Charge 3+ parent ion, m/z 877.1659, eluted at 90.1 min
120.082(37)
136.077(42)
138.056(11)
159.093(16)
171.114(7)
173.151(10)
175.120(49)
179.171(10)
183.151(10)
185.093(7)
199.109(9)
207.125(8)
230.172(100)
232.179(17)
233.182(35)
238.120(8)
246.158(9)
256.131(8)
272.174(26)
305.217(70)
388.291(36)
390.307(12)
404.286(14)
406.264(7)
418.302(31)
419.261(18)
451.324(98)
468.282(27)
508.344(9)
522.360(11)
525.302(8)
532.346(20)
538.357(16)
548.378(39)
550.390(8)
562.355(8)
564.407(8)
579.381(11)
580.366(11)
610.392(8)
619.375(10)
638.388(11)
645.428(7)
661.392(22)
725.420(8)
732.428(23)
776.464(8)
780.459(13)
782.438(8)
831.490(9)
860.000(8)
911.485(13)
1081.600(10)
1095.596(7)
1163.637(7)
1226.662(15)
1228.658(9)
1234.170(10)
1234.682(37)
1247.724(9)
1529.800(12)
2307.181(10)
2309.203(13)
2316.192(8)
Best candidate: (tmtpro)-YGISGELAMRPVASLSGGQK(tmtpro), 0.99
Chemical formula: C103[13C]14H195N27[15N]4O34S | Error: +7.8 ppm | Cleavages seen: 12 of 19 | Protein: ATP-binding cassette sub-family F member 3 (Abcf3, Q8K268) | Location: 597-616 | Residues whose order the peaks leave open: L7-A8, P11-L15, S16-G18
What each peak is: 136.077 imm(Y) | 305.217 intact tag | 451.324 y1 | 468.282 b1 | 525.302 b2 | 562.355 y2-NH3 | 579.381 y2 | 610.392 a3 | 619.375 y3-NH3 | 638.388 b3 | 725.420 b4 | 780.459 y5 | 782.438 b5 | 860.000 y14++ | 911.485 b6 | 1081.600 y19++ | 1095.596 b8 | 1226.662 b9 | 1247.724 y10

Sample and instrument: Taxonomy: Mus musculus. Neocortex tissue fractions run on short gels, in-gel trypsin digestion, TMT 18-plex labelling, pooling, basic pH reverse phase fractionation, nano C18 LC-MS/MS (90 min gradient) in data-dependent HCD mode on an Orbitrap. Recorded for this sample: run type: fraction series; material: neocortex; fraction: basic pH fraction 20. The sample was digested using trypsin. Note that the data were acquired on Orbitrap Exploris 480 with HCD fragmentation.